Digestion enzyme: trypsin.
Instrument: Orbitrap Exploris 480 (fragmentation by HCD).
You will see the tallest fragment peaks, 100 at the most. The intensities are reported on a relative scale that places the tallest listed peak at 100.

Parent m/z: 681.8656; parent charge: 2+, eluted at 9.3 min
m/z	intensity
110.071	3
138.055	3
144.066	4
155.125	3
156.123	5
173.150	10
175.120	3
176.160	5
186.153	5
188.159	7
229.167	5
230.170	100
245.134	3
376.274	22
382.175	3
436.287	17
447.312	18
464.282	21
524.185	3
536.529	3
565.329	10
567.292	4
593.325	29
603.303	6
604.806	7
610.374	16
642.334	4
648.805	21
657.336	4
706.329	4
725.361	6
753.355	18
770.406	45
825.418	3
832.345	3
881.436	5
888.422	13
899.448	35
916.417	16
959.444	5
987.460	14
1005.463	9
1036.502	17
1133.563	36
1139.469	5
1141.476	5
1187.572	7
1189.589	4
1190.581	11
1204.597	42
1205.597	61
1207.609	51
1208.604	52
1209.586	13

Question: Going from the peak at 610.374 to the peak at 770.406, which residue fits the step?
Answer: gap=160.032; residue=cysteine (C) with carbamidomethylation; residue mass=160.031

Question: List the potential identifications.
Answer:
- [+229.1629]-PHEC[+57.0215]YAK[+229.1629] (prob. 99%)

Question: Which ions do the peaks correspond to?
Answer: y1 376.274, y2 447.312, y3 610.374, y4 770.406, y5 899.448, y6 1036.502, b2 464.282, b3 593.325, b4 753.355, b5 916.417, b6 987.460, y5-18 881.436, a2 436.287, a3 565.329, a4 725.361, a5 888.422, imm(H) 110.071, tag ion 230.170

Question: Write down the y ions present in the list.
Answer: y1, y2, y3, y4, y5 and y6.